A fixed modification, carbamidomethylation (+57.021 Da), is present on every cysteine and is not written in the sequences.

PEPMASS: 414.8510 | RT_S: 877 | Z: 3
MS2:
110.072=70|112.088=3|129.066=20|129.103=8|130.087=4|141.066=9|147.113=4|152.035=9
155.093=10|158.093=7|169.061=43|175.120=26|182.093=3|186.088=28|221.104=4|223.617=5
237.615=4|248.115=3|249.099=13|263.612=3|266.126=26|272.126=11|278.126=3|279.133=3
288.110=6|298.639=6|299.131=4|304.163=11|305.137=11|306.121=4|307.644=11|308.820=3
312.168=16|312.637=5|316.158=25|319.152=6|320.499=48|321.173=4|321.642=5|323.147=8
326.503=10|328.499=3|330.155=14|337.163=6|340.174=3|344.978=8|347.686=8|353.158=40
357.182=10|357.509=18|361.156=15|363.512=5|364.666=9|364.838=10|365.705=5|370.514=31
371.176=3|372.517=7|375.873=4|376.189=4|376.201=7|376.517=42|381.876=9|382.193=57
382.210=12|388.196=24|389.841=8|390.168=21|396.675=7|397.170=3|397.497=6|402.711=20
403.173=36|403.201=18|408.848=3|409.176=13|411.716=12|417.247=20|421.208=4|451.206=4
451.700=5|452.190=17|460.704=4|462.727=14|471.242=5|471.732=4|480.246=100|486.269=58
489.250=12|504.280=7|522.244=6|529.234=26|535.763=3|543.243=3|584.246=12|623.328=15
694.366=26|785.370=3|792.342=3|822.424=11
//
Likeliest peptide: GQHQAHS[+79.9663]LER, high
Mods: phosphorylation on S7
Elemental formula: C47H76N19O19P
Explained intensity: 55%
Bonds covered: 8 of 9
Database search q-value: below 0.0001
Protein: Myelin proteolipid protein (PLP1, P60201)
Measured neutral mass: 1241.531 Da
Residues whose order the peaks leave open: G1-Q2
Peaks accounted for:
y(1): 175.120
y(2): 304.163
y(3): 417.247
y(4): 584.246
y(5) 2+: 361.156
y(6): 792.342
y(6) 2+: 396.675
y(7) 2+: 460.704
y(8) 2+: 529.234
y(8) 3+: 353.158
b(2): 186.088
b(3): 323.147
b(4): 451.206
b(5): 522.244
b(6) 2+: 330.155
y(4)-H3PO4: 486.269
y(5)-H3PO4: 623.328
y(5)-H3PO4 2+: 312.168
y(6)-H3PO4: 694.366
y(6)-H3PO4 2+: 347.686
y(7)-H3PO4: 822.424
y(7)-H3PO4 2+: 411.716
y(7)-H2O 2+: 451.700
y(7)-NH3 2+: 452.190
y(8)-H3PO4 2+: 480.246
b(2)-NH3: 169.061
b(3)-H2O: 305.137
b(3)-NH3: 306.121
b(6)-NH3 2+: 321.642
b(7)-H3PO4 2+: 364.666
b(8)-H3PO4 2+: 421.208
a(2): 158.093
p-H3PO4 3+: 382.193
p-H2O 3+: 408.848
p-NH3 3+: 409.176
int(QH): 266.126
int(HQA): 337.163
immonium H: 110.072
immonium R-NH3: 112.088

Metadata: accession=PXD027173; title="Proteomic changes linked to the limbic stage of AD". The sample material stems from Homo sapiens. Sample conditions: material: brain tissue, perirhinal cortex; clinical group: Alzheimer's disease (Braak stage III-IV); extract: Fe(III)-IMAC phosphopeptide enrichment. The sample was digested using trypsin. Data were collected with HCD fragmentation on Q Exactive HF.